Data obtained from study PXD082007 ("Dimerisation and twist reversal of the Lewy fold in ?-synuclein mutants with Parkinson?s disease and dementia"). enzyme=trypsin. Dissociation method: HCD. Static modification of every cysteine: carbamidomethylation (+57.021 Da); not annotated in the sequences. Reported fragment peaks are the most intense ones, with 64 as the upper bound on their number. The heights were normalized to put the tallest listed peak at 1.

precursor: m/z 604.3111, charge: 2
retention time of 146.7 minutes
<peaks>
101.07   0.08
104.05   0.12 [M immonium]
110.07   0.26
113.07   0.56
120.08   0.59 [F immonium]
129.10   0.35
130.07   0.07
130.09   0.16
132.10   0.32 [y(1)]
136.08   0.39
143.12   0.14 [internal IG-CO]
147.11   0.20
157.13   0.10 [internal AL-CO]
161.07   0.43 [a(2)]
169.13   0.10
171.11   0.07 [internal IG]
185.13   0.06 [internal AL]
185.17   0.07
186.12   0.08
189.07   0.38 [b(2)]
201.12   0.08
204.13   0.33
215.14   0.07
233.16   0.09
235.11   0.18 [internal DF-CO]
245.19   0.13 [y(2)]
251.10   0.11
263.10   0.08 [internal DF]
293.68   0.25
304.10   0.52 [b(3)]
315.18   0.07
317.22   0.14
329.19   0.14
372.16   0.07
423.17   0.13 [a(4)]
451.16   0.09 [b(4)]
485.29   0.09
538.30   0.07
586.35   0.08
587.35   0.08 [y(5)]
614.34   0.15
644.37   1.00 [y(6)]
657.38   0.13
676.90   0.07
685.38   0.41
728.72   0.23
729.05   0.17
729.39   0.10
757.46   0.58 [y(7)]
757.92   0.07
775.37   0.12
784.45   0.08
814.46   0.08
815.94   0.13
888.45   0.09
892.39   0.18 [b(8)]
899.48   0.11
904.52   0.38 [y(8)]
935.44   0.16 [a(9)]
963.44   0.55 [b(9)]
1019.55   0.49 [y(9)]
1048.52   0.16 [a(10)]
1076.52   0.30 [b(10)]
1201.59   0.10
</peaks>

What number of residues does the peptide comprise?
11 residues in total.

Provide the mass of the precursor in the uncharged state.
1206.608 Da, obtained as 2 × (m/z − 1.00728).

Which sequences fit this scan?
GMDFIGRDALL
ID confidence: 0.99

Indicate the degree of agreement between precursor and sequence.
From the calculated m/z, 604.3106, an error of +0.8 ppm follows.

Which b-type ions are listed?
b2, b3, b4, b8, b9 and b10.